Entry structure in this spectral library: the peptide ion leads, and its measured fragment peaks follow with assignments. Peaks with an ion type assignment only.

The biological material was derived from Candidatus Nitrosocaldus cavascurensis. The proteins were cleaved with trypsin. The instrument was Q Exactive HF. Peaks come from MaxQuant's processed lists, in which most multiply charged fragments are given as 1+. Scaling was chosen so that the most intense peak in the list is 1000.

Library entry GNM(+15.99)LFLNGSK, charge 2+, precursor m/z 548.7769
1) [84.081]=336 <imm. K-NH3>
2) [86.097]=678 <imm. L/I>
3) [120.081]=171 <imm. F>
4) [129.102]=1000 <y1-H2O>
5) [147.113]=250 <y1>
6) [172.072]=255 <b2>
7) [291.166]=164 <y3>
8) [302.080]=169 <b3-NH3>
9) [319.107]=282 <b3>
10) [405.207]=161 <y4>
11) [518.292]=343 <y5>
12) [665.361]=687 <y6>
13) [778.444]=488 <y7>
Estimated probability: 99%

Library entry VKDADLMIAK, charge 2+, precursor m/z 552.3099
1) [84.081]=146 <imm. K-NH3>
2) [86.097]=84 <imm. L/I>
3) [129.102]=1000 <y1-H2O>
4) [130.086]=33 <y1-NH3>
5) [147.113]=97 <y1>
6) [200.139]=20 <y2-H2O>
7) [211.144]=16 <b2-NH3>
8) [218.150]=92 <y2>
9) [228.171]=61 <b2>
10) [302.098]=35 <internal DAD>
11) [331.234]=66 <y3>
12) [343.198]=29 <b3>
13) [415.183]=102 <internal DADL>
14) [462.274]=36 <y4>
15) [575.359]=58 <y5>
16) [690.386]=42 <y6>
17) [761.423]=107 <y7>
18) [773.387]=44 <b7>
19) [858.442]=15 <y8-H2O>
20) [876.449]=516 <y8>
21) [987.518]=83 <y9-NH3>
22) [1004.544]=364 <y9>
Estimated probability: 99%

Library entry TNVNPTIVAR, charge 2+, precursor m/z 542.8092
1) [87.056]=21 <imm. N>
2) [175.119]=59 <y1>
3) [186.124]=44 <internal NV-CO>
4) [188.103]=52 <a2>
5) [198.087]=30 <b2-H2O>
6) [199.071]=41 <b2-NH3>
7) [214.118]=63 <internal NV>
8) [216.098]=674 <b2>
9) [246.156]=24 <y2>
10) [287.170]=15 <a3>
11) [297.155]=24 <b3-H2O>
12) [298.140]=25 <b3-NH3>
13) [315.166]=125 <b3>
14) [345.224]=55 <y3>
15) [412.182]=30 <b4-NH3>
16) [429.208]=24 <b4>
17) [458.308]=28 <y4>
18) [559.356]=59 <y5>
19) [638.396]=21 <y6-H2O>
20) [639.385]=19 <y6-NH3>
21) [656.408]=1000 <y6>
22) [753.424]=23 <y7-NH3>
23) [770.451]=534 <y7>
24) [869.519]=294 <y8>
Estimated probability: 99%